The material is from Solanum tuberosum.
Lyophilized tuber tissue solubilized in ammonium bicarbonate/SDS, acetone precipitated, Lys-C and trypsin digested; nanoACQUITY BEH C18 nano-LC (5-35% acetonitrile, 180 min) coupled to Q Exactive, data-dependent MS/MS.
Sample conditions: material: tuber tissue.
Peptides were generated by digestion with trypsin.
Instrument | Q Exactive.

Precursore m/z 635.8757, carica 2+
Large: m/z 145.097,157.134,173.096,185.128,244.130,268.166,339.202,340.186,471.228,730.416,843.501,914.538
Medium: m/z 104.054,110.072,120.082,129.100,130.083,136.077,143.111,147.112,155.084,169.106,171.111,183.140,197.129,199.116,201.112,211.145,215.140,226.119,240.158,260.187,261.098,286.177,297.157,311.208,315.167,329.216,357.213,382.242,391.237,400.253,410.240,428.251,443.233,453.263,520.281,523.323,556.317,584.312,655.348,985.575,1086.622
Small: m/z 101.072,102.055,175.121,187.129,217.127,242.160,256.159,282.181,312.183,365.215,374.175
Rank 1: ALTAAIPLEMIK [99%]
Mods: none; Precursor mass error: +0.2 ppm; Matched intensity: 71%; Bond coverage: 8 of 11; Order not fixed by the main ion series: A1-L2, P7-L8, M10-I11
Matched peaks: 730.416 = y6, 157.134 = a2, 185.128 = b2, 340.186 = int. PLE, 471.228 = int. PLEM, 244.130 = int. TAA, 268.166 = b3-H2O, 339.202 = b4-H2O, 914.538 = y8, 843.501 = y7, 584.312 = int. PLEMI, 211.145 = int. IP, 410.240 = b5-H2O, 286.177 = b3, 147.112 = y1, 391.237 = y3, 357.213 = b4, 428.251 = b5, 520.281 = y4, 226.119 = int. TAA-H2O, 1086.622 = y10, 985.575 = y9, 329.216 = a4, 215.140 = int. LT, 104.054 = Imm-M, 523.323 = b6-H2O, 400.253 = a5, 197.129 = int. LT-H2O, 282.181 = int. AIP, 374.175 = int. LEM, 102.055 = Imm-E